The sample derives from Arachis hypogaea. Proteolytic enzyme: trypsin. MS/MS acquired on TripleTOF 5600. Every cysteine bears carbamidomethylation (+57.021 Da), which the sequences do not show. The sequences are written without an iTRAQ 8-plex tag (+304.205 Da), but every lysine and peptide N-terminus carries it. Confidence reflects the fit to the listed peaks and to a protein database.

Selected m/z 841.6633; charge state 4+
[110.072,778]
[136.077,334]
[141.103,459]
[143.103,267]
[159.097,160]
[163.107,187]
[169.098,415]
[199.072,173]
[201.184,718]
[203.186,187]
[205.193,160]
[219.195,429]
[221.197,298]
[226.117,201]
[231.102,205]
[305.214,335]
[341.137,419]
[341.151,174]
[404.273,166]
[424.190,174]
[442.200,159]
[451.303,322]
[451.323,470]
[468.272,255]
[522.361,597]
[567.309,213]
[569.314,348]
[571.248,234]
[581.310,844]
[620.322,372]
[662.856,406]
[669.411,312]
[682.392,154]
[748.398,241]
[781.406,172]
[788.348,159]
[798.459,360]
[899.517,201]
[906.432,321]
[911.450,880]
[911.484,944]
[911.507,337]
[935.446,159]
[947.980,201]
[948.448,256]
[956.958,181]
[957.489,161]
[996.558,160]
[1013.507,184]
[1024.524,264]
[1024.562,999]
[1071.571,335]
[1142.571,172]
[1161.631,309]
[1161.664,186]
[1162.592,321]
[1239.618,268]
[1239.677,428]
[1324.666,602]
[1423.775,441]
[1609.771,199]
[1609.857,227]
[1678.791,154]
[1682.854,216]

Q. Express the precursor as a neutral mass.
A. 3362.624 Da [(m/z − 1.00728) × 4].

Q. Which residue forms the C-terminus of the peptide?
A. That is lysine (K).

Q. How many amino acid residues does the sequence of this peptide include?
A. Number of residues: 25.

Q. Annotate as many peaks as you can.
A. 451.323: y1; 522.361: y2; 669.411: y3; 798.459: y4; 899.517: y5; 1071.571: y7; 1142.571: y8; 1239.677: y9; 620.322: y9^2+; 935.446: y15^2+; 468.272: b1; 569.314: b2; 682.392: b3; 911.484: b5; 1024.562: b6; 1161.631: b7; 581.310: b7^2+; 1324.666: b8; 662.856: b8^2+; 1423.775: b9; 1609.857: b11; 906.432: b13^2+; 956.958: b14^2+; 1013.507: b15^2+; 996.558: y6-18; 1678.791: b12-18; 947.980: b14-18^2+; 948.448: b14-17^2+; 141.103: PA-28 internal; 169.098: PA internal; 226.117: PAG internal; 110.072: imm(H); 136.077: imm(Y); 305.214: intact tag

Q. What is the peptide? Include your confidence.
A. YTINDIHYVADSDTLVPAGDTEFAK (prob. 99%)

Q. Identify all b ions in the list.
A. b1, b2, b3, b5, b6, b7, b8, b9, b11, b13, b14 and b15.

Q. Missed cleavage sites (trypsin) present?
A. There are none.

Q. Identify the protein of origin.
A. Ketose-bisphosphate aldolase class-II family protein (DS421_19g645800, A0A6B9V6H0), residues 776 to 800.